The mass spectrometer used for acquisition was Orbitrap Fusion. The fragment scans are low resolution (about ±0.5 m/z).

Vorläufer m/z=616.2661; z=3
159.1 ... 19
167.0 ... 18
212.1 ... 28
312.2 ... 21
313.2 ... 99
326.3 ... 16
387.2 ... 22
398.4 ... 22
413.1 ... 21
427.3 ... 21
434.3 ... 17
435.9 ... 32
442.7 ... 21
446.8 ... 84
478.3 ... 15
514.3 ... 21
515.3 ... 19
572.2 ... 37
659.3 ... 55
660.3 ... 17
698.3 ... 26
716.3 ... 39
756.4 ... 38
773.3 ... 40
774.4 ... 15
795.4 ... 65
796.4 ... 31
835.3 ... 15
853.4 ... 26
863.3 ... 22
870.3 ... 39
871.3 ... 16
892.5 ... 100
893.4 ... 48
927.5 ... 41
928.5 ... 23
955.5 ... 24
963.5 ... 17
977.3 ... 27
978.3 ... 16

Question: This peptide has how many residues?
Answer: Its length is 17 residues.

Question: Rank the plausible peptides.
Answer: STSHTSDFNPNSGSDQR[Label:13C(6)15N(4)], 99%

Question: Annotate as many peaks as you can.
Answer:
167.0 → y1-H2O+
313.2 → y2+
387.2 → y7++
413.1 → b4+
435.9 → y8++
514.3 → b5+
515.3 → y4+
572.2 → y5+
659.3 → y6+
660.3 → y6+ M+1
698.3 → b7-H2O+
716.3 → b7+
773.3 → y7+
774.4 → y7+ M+1
853.4 → y8-NH3+
863.3 → b8+
870.3 → y8+
871.3 → y8+ M+1
977.3 → b9+
978.3 → b9+ M+1